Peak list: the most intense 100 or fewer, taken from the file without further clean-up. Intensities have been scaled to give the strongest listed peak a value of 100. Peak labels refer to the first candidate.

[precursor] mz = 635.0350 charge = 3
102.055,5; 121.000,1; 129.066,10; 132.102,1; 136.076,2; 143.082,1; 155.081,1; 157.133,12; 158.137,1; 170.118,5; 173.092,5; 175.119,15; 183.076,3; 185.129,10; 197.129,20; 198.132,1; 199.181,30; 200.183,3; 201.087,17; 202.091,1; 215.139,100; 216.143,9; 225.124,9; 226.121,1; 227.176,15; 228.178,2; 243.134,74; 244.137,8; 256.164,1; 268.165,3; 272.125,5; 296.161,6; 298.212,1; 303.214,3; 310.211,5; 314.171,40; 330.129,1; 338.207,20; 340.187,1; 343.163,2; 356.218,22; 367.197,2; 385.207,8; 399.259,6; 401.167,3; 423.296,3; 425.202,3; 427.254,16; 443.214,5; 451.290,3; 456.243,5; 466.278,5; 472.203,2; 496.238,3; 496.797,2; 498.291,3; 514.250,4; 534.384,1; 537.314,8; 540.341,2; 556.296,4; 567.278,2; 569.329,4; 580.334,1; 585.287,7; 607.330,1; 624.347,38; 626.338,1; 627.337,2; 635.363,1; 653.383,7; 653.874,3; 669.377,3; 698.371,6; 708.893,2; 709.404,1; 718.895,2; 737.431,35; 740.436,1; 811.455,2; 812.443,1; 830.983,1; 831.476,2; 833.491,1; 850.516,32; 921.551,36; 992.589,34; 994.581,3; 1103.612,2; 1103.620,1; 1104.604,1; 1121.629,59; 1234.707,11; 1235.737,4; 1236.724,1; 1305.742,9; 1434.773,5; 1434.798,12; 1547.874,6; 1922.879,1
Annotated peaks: y1 175.119; y2 303.214; y3 466.278; y4 537.314; y5 624.347; y6 737.431; y7 850.516; y8 921.551; y9 992.589; y9^2 496.797; y10 1121.629; y11 1234.707; y12 1305.742; y12^2 653.383; y13 1434.798; y14 1547.874; y15^2 830.983; b2 243.134; b3 356.218; b6 669.377; y7-NH3 833.491; y10-H2O 1103.612; y13-H2O^2 708.893; b2-H2O 225.124; b3-H2O 338.207; b4-H2O 451.290; b5-H2O 580.334; a1 102.055; a2 215.139; AA internal 143.082; AI-CO internal 157.133; EA-CO internal 173.092; EA-H2O internal 183.076; AI internal 185.129; II-CO internal 199.181; EA internal 201.087; II internal 227.176; AAL internal 256.164; EAA internal 272.125; IEA-H2O internal 296.161; ALI internal 298.212; IEA internal 314.171; AIEA internal 385.207; IIEA internal 427.254; EAIE internal 443.214; Y immonium 136.076; AI-CO internal isotope 158.137; II-CO internal isotope 200.183; EA internal isotope 202.091; a2 isotope 216.143; II internal isotope 228.178; b2 isotope 244.137
Likeliest peptide: EIIIEAIEAALISAYKR, 0.99
Modified residues: none
Formula: C87H147N21O26
Cleavages seen: 15 of 16
Source protein: Transcription termination/antitermination protein NusA (nusA, P32727)
Location: 21-37

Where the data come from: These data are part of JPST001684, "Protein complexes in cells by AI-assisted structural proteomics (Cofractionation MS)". The material is from Bacillus subtilis subsp. subtilis str. 168. Conditions of this sample: strain: 168. Protein digestion was performed with trypsin. Mass spectrometer: Q Exactive.